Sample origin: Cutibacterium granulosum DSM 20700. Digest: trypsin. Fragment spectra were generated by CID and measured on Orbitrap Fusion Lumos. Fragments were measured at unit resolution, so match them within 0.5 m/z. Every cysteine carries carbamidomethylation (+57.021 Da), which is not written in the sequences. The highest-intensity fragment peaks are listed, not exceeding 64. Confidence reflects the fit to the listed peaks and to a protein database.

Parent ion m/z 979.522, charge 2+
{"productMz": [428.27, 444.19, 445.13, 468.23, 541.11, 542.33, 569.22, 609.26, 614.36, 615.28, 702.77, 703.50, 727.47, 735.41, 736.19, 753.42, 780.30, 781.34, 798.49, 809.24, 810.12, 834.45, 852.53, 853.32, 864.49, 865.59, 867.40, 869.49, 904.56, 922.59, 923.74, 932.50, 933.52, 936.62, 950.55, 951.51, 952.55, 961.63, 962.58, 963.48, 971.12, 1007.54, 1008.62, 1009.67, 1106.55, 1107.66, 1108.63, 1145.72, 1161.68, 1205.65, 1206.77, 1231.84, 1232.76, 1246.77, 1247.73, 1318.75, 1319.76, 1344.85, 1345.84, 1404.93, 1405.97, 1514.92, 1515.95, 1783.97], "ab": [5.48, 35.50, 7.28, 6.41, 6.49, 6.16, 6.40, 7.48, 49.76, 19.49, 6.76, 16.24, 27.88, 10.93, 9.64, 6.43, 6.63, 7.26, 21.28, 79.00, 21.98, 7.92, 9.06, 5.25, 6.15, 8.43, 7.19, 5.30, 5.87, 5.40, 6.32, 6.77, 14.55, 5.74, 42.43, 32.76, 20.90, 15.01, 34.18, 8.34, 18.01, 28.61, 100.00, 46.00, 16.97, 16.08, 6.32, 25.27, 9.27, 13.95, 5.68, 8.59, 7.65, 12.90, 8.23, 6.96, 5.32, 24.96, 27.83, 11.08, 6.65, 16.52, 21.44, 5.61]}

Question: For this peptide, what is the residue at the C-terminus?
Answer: It is arginine (R).

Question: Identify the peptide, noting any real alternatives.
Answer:
- VIEPDGTTHPLAIGLPGDR, 0.99

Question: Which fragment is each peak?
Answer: 444.19 (y4), 614.36 (y6), 727.47 (y7), 798.49 (y8), 1008.62 (y10), 1145.72 (y11), 1246.77 (y12), 1404.93 (y14), 809.24 (y16²⁺), 950.55 (b9), 1344.85 (b13), 1514.92 (b15), 1783.97 (b18), 864.49 (y17-H2O²⁺), 932.50 (b9-H2O), 933.52 (b9-NH3), 922.59 (a9), 445.13 (y4 iso1), 615.28 (y6 iso1), 951.51 (b9 iso1), 1009.67 (y10 iso1), 1247.73 (y12 iso1), 1405.97 (y14 iso1)

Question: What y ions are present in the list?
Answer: y4, y6, y7, y8, y10, y11, y12, y14 and y16.